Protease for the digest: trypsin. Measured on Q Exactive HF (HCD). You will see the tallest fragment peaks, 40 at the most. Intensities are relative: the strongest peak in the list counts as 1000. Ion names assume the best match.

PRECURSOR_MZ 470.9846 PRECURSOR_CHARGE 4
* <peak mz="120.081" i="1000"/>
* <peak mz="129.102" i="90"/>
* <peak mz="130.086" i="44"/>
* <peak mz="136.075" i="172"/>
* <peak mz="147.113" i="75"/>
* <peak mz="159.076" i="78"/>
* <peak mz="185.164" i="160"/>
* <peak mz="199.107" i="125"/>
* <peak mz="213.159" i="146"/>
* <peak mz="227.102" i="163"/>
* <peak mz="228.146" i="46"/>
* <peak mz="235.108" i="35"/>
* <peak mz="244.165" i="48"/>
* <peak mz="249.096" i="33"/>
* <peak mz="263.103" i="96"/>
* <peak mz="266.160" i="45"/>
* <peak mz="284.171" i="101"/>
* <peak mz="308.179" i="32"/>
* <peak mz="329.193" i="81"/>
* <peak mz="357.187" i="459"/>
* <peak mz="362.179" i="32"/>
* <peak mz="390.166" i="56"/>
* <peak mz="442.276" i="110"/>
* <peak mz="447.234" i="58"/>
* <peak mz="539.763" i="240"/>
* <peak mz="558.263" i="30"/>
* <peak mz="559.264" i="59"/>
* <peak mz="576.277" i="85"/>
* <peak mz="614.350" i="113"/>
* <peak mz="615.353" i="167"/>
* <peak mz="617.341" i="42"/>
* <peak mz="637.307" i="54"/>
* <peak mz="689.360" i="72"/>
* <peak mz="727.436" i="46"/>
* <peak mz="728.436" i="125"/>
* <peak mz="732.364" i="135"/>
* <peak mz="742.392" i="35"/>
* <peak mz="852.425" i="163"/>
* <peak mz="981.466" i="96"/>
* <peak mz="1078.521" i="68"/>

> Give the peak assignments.
147.11 [y1]; 284.17 [y2]; 447.23 [y3]; 576.28 [y4]; 689.36 [y5]; 852.43 [y6]; 981.47 [y7]; 1078.52 [y8]; 539.76 [y8++]; 228.15 [b2]; 357.19 [b3]; 617.34 [b5]; 732.36 [b6]; 129.10 [y1-H2O]; 130.09 [y1-NH3]; 266.16 [y2-H2O]; 558.26 [y4-H2O]; 329.19 [a3]; 199.11 [int(PE-CO)]; 227.10 [int(PE)]; 235.11 [int(FD-CO)]; 263.10 [int(FD)]; 390.17 [int(PEY)]; 120.08 [immonium F]; 136.08 [immonium Y]

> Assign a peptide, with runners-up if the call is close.
RAEIFDAPEYIEYHK
Conf.: 99%

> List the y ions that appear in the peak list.
y1, y2, y3, y4, y5, y6, y7 and y8.